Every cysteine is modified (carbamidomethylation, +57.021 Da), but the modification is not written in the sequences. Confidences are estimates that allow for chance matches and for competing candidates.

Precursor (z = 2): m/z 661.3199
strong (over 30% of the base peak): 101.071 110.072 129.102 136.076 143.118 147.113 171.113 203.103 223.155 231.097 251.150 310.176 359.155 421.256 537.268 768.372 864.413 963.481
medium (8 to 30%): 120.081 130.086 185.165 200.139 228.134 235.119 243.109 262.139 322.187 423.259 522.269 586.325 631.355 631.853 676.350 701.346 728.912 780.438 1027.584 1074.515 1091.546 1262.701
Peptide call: TEQVYDYLYK (99%)
Mods: none | Elemental formula: C62H88N12O20 | Monoisotopic mass: 1320.6238 Da | Precursor mass error: +1.1 ppm | Share of listed intensity explained: 50% | Backbone bonds with an ion: 8 of 9 | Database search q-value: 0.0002 | From protein: Ferrochelatase (PSYICH_LOCUS4228, A0A9P0G699) | Residues: 52-61 | Observed mass: 1320.625 Da
Annotation:
mz,ion
101.071,imm. Q
129.102,y1-H2O
130.086,y1-NH3
136.076,imm. Y
147.113,y1
200.139,int QV-CO
203.103,a2
228.134,int QV
231.097,b2
310.176,y2
359.155,b3
423.259,y3
537.268,y8-H2O 2+
586.325,y4
701.346,y5
864.413,y6
963.481,y7
1074.515,y8-NH3
1091.546,y8

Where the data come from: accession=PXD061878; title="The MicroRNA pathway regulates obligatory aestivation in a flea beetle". This sample is of Psylliodes chrysocephalus origin. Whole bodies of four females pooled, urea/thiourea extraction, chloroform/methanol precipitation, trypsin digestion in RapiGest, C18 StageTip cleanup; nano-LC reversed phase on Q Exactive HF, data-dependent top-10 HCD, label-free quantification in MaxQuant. Sample conditions: material: whole body, adult females (pool of 4). Protease: trypsin. Fragmented using HCD.